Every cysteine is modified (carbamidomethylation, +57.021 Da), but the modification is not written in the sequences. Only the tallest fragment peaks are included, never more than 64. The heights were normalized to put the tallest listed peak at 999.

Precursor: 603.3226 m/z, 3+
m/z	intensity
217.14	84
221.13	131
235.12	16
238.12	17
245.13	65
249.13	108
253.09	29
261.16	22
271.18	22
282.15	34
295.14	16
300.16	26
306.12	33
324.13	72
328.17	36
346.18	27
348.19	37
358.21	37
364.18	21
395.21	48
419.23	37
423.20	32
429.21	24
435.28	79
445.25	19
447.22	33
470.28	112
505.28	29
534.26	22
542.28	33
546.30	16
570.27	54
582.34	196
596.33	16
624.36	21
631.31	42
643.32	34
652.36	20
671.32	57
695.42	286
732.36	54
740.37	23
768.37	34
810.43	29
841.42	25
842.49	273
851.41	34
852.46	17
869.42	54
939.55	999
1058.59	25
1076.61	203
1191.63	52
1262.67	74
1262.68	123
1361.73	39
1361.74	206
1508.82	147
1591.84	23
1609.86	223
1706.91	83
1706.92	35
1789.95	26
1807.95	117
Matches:
1) TPTFVADHPFLFFIR 99%
PTMs: none; Elemental formula: C90H126N20O20; Explained intensity: 83%; Measured neutral mass: 1806.946 Da; Order not shown by the fragments: F13-R15
Peak labels: y7+ = 939.55, y5+ = 695.42, y6+ = 842.49, y13+ = 1609.86, y11+ = 1361.74, y8+ = 1076.61, y4+ = 582.34, y12+ = 1508.82, TF-CO internal = 221.13, precursor+ = 1807.95, y7++ = 470.28, TF internal = 249.13, y14+ = 1706.91, y3+ = 435.28, y10+ = 1262.67, ADH internal = 324.13, PF internal = 245.13, b7+ = 732.36, b8+ = 869.42, y9+ = 1191.63, PTFVAD internal = 631.31, PFL internal = 358.21, TFV internal = 348.19, a4+ = 419.23, PTF-H2O internal = 328.17, b8-H2O+ = 851.41, b3-H2O+ = 282.15, b4+ = 447.22, VADH internal = 423.20, PFLF internal = 505.28, DH internal = 253.09, PTF internal = 346.18, b3+ = 300.16, a8+ = 841.42, b4-H2O+ = 429.21, y13-H2O+ = 1591.84, y2-NH3+ = 271.18, FL internal = 261.16, b5+ = 546.30, y9++ = 596.33, HP internal = 235.12

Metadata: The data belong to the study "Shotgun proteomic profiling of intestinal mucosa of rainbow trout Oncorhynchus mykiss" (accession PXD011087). Sample origin: Oncorhynchus mykiss. Sample details: material: posterior intestinal mucosa; treatment: Yersinia ruckeri biotype 2 (A7959-11) bath exposure; time: 3 days post exposure; extract: FASP tryptic digest. The digest was prepared with trypsin. The measurements were made on TripleTOF 5600.